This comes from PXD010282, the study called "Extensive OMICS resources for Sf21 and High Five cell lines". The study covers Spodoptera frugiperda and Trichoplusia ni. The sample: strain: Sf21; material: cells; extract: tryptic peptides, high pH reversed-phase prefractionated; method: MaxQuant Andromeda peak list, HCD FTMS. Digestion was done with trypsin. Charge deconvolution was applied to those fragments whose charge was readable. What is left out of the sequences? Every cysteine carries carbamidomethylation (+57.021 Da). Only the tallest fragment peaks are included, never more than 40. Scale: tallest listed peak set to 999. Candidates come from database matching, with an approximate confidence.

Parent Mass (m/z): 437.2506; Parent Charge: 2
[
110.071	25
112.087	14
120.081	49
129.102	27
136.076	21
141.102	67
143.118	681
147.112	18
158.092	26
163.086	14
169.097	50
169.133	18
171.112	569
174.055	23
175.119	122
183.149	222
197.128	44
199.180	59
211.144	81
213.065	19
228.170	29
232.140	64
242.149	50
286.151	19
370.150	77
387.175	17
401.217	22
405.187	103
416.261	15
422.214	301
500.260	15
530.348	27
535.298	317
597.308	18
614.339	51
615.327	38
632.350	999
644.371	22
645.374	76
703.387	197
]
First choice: GLAPLW[Trp->Kynurenin]GR
Confidence in the match: 75%
Alternative assignments: GIAPLW[Trp->Kynurenin]GR - 10%
The I/L forms fit the peaks equally well.
Observed mass: 872.487 Da
Ion assignments for the leading candidate:
ion	m/z
immonium R-NH3	112.09
internal-AP-CO	141.10
a2+	143.12
y1-NH3+	158.09
internal-AP	169.10
b2+	171.11
y1+	175.12
internal-PL-CO	183.15
internal-PL	211.14
y2+	232.14
b3+	242.15
internal-PLW[Trp->Kynurenin]	401.22
y3-NH3+	405.19
y3+	422.21
y4+	535.30
y5-NH3+	615.33
y5+	632.35
y6+	703.39